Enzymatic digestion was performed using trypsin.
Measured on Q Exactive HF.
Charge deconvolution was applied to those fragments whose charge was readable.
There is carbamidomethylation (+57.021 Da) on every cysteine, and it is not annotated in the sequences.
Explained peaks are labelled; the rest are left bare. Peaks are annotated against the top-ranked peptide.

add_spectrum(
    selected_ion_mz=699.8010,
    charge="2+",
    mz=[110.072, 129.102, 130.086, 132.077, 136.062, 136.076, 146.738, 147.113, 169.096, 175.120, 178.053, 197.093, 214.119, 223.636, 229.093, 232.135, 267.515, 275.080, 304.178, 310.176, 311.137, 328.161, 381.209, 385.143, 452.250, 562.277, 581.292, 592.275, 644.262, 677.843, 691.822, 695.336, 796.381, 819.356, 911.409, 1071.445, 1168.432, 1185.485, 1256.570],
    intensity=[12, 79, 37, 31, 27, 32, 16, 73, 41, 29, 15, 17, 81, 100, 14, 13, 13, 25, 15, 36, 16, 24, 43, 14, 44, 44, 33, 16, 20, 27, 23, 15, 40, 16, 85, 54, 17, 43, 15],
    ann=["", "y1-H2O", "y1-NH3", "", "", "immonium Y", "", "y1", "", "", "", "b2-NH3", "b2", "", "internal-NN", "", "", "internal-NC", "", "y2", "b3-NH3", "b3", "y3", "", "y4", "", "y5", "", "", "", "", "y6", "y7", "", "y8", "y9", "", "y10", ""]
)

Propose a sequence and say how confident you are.
#1 VNNCDTNEAAYK: 99%